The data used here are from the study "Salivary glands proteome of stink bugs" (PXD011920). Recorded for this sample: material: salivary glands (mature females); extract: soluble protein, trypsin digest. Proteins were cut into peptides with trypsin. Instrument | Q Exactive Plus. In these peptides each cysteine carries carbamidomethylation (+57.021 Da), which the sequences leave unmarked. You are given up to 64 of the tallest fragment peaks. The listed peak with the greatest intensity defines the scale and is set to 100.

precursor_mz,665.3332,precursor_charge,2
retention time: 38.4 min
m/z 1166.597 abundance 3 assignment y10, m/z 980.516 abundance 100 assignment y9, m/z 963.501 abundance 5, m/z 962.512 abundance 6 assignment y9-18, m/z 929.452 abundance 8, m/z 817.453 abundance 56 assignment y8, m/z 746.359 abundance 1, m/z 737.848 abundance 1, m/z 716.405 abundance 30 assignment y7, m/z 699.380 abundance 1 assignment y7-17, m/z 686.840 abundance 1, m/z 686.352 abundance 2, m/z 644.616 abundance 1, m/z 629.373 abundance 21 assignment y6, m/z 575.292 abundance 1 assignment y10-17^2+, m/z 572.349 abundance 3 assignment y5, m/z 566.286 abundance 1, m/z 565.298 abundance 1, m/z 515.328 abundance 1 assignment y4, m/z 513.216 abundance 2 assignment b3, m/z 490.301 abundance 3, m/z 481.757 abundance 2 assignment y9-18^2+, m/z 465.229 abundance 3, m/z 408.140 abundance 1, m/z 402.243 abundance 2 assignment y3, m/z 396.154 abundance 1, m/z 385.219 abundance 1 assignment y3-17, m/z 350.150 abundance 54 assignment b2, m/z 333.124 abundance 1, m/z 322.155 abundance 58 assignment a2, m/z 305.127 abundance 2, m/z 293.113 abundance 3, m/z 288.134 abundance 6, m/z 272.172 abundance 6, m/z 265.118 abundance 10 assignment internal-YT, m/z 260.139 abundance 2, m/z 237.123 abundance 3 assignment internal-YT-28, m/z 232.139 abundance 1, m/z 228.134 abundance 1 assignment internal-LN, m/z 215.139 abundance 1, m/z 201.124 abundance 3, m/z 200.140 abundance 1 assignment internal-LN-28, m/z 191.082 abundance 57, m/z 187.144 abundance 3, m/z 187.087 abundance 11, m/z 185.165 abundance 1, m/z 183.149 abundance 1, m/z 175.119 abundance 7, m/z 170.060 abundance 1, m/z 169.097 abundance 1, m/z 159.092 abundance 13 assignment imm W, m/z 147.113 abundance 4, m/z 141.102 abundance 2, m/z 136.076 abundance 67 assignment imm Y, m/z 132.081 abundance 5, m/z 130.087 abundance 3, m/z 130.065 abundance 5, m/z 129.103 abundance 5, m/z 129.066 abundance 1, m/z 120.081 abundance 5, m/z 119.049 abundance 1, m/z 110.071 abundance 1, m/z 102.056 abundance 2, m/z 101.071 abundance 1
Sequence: YWYTSGGLNVR[+14.0157], 30%